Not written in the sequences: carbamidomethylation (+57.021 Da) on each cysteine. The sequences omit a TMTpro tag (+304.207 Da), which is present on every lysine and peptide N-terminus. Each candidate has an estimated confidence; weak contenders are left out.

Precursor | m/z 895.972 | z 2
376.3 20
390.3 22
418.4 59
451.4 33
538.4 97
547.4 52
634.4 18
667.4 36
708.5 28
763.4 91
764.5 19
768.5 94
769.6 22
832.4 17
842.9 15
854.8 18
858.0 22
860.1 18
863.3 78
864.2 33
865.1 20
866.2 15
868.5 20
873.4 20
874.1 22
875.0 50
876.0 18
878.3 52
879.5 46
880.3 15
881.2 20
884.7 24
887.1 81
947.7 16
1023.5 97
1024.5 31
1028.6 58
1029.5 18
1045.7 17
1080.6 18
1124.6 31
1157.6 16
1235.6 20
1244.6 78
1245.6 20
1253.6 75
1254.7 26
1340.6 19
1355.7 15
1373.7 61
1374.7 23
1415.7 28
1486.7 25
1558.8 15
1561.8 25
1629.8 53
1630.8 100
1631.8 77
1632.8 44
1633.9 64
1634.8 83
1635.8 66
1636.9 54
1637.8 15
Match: LESEMETESK (0.99)
Formula: C63[13C]14H129N13[15N]4O28S
Intensity explained: 49%
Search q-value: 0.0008
Order taken from the database: M5-E6
Peak annotations: {"538.4": "y2", "1023.5": "b6", "768.5": "y4", "763.4": "b4", "887.1": "p-18^2", "1244.6": "y8", "1253.6": "b8", "1373.7": "y9", "418.4": "b1", "1028.6": "y6", "547.4": "b2", "667.4": "y3", "451.4": "y1", "1124.6": "b7", "1024.5": "b6 iso1", "1254.7": "b8 iso1", "1374.7": "y9 iso1", "769.6": "y4 iso1", "390.3": "a1", "1235.6": "b8-18", "1245.6": "y8 iso1", "1340.6": "b9", "764.5": "b4 iso1", "634.4": "b3", "1029.5": "y6 iso1", "1157.6": "y7", "1355.7": "y9-18"}

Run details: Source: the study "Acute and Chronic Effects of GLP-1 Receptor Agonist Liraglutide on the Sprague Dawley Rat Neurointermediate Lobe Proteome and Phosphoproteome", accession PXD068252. The sample was obtained from Rattus norvegicus. Recorded for this sample: material: neurointermediate lobe of pituitary; strain: Sprague Dawley; fraction: 10. Digest: trypsin. Instrument and fragmentation method: Orbitrap Fusion Lumos, CID. Fragment tolerance: 0.5 m/z.